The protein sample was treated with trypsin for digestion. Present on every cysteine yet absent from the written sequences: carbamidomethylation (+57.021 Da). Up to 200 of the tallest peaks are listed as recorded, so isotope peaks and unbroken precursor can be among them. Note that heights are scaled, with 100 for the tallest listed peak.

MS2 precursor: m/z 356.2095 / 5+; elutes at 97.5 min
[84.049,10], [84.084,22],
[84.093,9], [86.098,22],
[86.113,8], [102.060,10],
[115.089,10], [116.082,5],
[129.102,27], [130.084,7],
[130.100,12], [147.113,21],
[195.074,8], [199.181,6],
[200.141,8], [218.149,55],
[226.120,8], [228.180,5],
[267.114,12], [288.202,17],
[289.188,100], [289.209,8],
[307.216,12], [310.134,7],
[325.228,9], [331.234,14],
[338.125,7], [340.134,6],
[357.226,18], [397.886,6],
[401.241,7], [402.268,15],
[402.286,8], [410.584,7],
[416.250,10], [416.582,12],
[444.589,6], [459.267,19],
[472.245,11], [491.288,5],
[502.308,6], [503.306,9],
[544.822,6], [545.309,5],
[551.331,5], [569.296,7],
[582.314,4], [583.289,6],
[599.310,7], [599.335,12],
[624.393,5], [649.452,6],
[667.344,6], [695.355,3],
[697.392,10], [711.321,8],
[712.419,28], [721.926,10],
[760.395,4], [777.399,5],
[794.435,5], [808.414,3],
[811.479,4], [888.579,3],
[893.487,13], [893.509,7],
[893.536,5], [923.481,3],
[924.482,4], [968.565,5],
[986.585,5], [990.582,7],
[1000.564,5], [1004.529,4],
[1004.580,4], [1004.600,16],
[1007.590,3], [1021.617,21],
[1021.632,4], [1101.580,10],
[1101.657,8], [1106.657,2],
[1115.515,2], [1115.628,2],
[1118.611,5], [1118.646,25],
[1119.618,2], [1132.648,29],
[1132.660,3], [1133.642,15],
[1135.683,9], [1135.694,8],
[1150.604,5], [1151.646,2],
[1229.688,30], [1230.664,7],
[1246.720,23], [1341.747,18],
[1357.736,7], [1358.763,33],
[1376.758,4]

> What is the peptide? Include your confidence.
{"KPVKPVKEDPQELAAK": "near certain"}

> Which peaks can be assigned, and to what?
147.113,y1 +K
218.149,y2 +A
289.188,y3 +A
402.268,y4 +L
325.228,b3 +KPV
649.452,b6 +KPV
1021.617,b9 +KED
1118.646,b10 +P
1246.720,b11 +Q
416.250,b11^3
459.267,b12^3 +E
129.102,y1-18
130.084,y1-17
200.141,y2-18
307.216,b3-18
888.579,b8-18
1004.580,b9-17
502.308,b9-18^2
551.331,b10-17^2
1229.688,b11-17
1357.736,b12-18
1358.763,b12-17
472.245,internal VKED
569.296,internal PVKED
86.098,immonium L/I
416.582,b11^3 iso1

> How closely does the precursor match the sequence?
Calc. m/z 356.2102, error -1.9 ppm.

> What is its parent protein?
Peptidase S41 (B0X56_03870, A0ABD6QXG8, Helicobacter pylori), residues 32 to 47 (other genes whose proteins hold it: 31).